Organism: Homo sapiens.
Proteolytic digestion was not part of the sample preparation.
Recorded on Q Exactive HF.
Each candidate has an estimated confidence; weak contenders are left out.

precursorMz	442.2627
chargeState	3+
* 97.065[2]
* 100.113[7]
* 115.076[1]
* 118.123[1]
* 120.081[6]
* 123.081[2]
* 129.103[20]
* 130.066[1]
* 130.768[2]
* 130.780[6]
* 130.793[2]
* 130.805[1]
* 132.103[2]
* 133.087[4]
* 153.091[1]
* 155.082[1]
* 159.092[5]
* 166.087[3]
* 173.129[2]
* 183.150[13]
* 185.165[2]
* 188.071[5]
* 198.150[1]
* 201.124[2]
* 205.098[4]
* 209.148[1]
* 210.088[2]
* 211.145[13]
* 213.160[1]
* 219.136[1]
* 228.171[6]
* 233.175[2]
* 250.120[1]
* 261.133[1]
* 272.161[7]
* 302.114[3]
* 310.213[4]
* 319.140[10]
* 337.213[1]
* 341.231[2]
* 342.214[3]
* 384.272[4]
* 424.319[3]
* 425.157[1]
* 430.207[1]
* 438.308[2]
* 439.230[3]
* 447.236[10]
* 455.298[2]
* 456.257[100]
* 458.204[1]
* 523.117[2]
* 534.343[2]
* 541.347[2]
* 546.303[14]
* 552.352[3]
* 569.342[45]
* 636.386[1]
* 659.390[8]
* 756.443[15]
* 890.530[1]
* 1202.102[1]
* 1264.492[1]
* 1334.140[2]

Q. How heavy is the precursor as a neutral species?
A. Multiplying (m/z − 1.00728) by 3 gives a neutral mass of 1323.766 Da.

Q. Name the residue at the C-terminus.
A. Tryptophan (W)

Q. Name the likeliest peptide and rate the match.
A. RALDIPLVKNW [0.99]

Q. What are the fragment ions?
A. b4+ (456.26) | b5+ (569.34) | y6+ (756.44) | y4+ (546.30) | internal-IP-CO (183.15) | internal-IP (211.15) | y2+ (319.14) | y3+ (447.24) | y5+ (659.39) | internal-VK (228.17) | immonium W (159.09) | y1+ (205.10) | internal-PLV (310.21) | y2-NH3+ (302.11) | b4-NH3+ (439.23) | internal-VKN (342.21) | internal-PLVKN (552.35) | internal-PLVK (438.31) | internal-LV-CO (185.17) | b3+ (341.23) | internal-LVKN (455.30) | a5+ (541.35) | internal-LV (213.16) | y3-NH3+ (430.21)

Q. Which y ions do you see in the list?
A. y1, y2, y3, y4, y5 and y6.